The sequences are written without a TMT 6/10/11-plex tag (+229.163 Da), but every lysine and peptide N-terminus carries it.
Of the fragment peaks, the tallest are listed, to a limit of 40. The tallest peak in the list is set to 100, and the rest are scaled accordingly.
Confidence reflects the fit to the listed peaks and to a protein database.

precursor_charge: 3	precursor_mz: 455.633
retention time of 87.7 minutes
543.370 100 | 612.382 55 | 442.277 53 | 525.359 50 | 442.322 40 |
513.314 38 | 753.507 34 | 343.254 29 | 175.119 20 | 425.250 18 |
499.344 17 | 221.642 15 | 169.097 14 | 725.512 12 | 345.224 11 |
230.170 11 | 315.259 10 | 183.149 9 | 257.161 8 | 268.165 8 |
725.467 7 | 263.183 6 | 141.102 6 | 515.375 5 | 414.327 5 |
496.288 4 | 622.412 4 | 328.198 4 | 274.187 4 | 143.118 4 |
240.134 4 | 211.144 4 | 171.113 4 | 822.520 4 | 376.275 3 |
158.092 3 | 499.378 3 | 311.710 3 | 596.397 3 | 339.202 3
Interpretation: LVTPIVAPAVR
Match confidence: almost certain, 99%
Next best: none
Modifications: only the fixed ones | Formula: C61[13C]4H114N15[15N]O15 | Calculated monoisotopic mass: 1363.8754 Da | Bonds covered: 10 of 10 | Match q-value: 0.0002 | From protein: Retinin (retinin, Q9VV36) | Location: 155-165 | Species: Drosophila melanogaster | Measured neutral mass: 1363.877 Da | Stretches of unproven order: none
Fragment matches: 141.102: AP-CO internal | 143.118: VA-CO internal | 158.092: y1-NH3 | 169.097: AP internal | 171.113: VA internal | 175.119: y1 | 183.149: PI-CO internal | 211.144: PI internal | 221.642: y4^2+ | 230.170: whole tag | 240.134: APA internal | 257.161: y5^2+ | 268.165: VAP internal | 274.187: y2 | 315.259: a1 | 328.198: y3-NH3 | 339.202: VAPA internal | 343.254: b1 | 345.224: y3 | 414.327: a2 | 425.250: y4-NH3 | 442.277: y4 | 442.322: b2 | 496.288: y5-NH3 | 513.314: y5 | 515.375: a3 | 525.359: b3-H2O | 543.370: b3 | 612.382: y6 | 622.412: b4-H2O | 725.467: y7 | 725.512: a5 | 753.507: b5 | 822.520: y8

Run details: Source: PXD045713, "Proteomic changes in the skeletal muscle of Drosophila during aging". Taxon: Drosophila melanogaster. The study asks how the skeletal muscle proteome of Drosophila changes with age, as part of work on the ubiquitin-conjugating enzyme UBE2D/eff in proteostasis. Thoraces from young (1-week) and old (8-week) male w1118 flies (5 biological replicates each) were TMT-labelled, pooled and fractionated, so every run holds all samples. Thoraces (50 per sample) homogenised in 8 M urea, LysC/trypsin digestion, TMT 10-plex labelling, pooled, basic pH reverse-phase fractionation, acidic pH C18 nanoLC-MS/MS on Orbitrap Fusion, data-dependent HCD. Sample conditions: run type: fraction series; strain: w1118; material: thorax (skeletal muscle), male; mixed conditions: age 1 week and 8 weeks; fraction: 12. Digestion enzyme: trypsin. Spectra from Orbitrap Fusion, fragmentation method HCD.